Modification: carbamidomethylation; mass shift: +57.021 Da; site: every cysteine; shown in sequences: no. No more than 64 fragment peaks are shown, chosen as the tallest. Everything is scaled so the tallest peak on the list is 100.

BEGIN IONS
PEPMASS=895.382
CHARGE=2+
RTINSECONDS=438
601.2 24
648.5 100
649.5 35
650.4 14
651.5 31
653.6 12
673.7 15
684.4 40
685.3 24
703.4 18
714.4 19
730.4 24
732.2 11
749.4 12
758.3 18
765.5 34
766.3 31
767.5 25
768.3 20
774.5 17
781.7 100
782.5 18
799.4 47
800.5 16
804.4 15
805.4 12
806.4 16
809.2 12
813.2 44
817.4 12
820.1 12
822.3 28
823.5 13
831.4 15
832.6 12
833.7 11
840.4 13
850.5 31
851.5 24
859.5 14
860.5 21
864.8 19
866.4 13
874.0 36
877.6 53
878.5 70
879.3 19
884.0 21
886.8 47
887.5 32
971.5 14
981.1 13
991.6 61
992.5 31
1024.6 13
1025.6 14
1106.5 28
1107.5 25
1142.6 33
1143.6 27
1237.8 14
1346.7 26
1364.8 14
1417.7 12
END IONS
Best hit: VEKCCKADDKETCF - 90%
Formula: C72H116N20O27S3 | Share of listed intensity explained: 26% | Cleavages seen: 4 of 13 | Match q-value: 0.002 | Protein: Albumin (ALB, P02768) | Residues: 579-592 | Taxon: Homo sapiens | Observed mass: 1788.749 Da | Stretches of unproven order: V1-E2, K3-D8, K10-C13
Assignments:
ion	m/z
y5	684.4
y6	799.4
y12++	781.7
b8	991.6
b9	1106.5
b13++	813.2
b7-NH3	859.5
precursor-H2O++	886.8
y6 iso1	800.5
b8 iso1	992.5

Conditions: This sample is of Homo sapiens origin. Sample conditions: method: Orbitrap Fusion Lumos, chymotrypsin digest, CID. Proteins were proteolysed with chymotrypsin. The fragments were produced by CID. Fragment masses are of low resolution, good to about 0.5 m/z.